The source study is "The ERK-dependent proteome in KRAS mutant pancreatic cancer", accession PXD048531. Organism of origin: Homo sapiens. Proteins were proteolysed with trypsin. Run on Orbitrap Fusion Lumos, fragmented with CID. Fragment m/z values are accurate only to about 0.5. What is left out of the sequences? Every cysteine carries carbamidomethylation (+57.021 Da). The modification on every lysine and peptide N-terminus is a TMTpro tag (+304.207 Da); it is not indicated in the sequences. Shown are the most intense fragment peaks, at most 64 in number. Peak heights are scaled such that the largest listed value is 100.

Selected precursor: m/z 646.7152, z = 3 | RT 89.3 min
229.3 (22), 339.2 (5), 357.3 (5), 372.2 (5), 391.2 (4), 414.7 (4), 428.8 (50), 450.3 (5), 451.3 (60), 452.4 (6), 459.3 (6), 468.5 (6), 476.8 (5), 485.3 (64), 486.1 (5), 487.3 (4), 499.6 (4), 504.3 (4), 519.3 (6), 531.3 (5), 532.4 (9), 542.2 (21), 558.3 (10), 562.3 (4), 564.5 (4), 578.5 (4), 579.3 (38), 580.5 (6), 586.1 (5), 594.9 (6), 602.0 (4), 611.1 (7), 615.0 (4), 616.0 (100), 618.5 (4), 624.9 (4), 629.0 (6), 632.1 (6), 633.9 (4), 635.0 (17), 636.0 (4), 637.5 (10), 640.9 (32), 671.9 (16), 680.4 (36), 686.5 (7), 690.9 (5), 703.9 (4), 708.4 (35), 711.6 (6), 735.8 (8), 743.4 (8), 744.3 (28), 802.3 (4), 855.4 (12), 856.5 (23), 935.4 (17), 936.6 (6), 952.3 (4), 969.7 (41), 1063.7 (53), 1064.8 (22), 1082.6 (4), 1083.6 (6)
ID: GPVQGIINFEQK
How sure: 99%
Modifications: only the fixed ones
Theoretical neutral mass: 1937.1231 Da
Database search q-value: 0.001
From protein: Superoxide dismutase [Cu-Zn] (SOD1, P00441)
Location: 13-24
Species: Homo sapiens
Precursor neutral mass: 1937.124 Da
Annotated peaks:
229.3 22 ?
339.2 5 ?
357.3 5 ?
372.2 5 ?
391.2 4 ?
414.7 4 ?
428.8 50 b6 2+
450.3 5 ?
451.3 60 y1
452.4 6 y1 13C
459.3 6 b2
468.5 6 ?
476.8 5 ?
485.3 64 b7 2+
486.1 5 ?
487.3 4 ?
499.6 4 ?
504.3 4 ?
519.3 6 ?
531.3 5 ?
532.4 9 ?
542.2 21 b8 2+ or y6 2+
558.3 10 b3
562.3 4 y2-NH3
564.5 4 ?
578.5 4 ?
579.3 38 y2
580.5 6 y2 13C
586.1 5 ?
594.9 6 ?
602.0 4 ?
611.1 7 ?
615.0 4 ?
616.0 100 b9 2+
618.5 4 ?
624.9 4 ?
629.0 6 ?
632.1 6 ?
633.9 4 ?
635.0 17 ?
636.0 4 ?
637.5 10 ?
640.9 32 precursor-H2O 3+
671.9 16 ?
680.4 36 b10 2+
686.5 7 b4
690.9 5 y9 2+
703.9 4 ?
708.4 35 y3
711.6 6 ?
735.8 8 ?
743.4 8 b5
744.3 28 b11 2+
802.3 4 ?
855.4 12 y4
856.5 23 b6
935.4 17 ?
936.6 6 ?
952.3 4 ?
969.7 41 y5 or b7
1063.7 53 ?
1064.8 22 ?
1082.6 4 y6
1083.6 6 b8